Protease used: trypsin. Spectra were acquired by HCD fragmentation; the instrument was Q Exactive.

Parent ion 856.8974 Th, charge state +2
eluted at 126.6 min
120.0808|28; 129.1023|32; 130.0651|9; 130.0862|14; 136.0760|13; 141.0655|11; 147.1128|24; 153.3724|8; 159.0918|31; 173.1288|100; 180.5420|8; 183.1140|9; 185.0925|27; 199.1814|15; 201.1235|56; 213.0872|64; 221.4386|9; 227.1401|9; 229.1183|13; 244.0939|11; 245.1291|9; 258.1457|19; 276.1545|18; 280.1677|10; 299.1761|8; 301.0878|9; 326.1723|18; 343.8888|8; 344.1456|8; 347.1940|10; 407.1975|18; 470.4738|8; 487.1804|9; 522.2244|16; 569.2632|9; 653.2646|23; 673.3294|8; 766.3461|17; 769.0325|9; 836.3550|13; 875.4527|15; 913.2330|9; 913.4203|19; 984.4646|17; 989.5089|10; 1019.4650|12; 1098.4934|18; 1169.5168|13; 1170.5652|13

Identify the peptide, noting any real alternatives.
SILDDANAFIMDMEK (0.99)

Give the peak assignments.
120.08 imm(F), 129.10 y1-H2O, 130.09 y1-NH3, 147.11 y1, 173.13 a2, 183.11 b2-H2O, 201.12 b2, 229.12 int(LD), 258.15 y2-H2O, 276.15 y2, 344.15 int(LDD), 407.20 y3, 522.22 y4, 653.26 y5, 766.35 y6, 913.42 y7, 984.46 y8, 1098.49 y9, 1169.52 y10

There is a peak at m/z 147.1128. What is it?
Peak at m/z 147.1128, assigned y1: the last residue (K), charge 1+.

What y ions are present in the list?
y1, y2, y3, y4, y5, y6, y7, y8, y9 and y10.

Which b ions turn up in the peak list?
b2.

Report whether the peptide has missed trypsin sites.
No missed sites.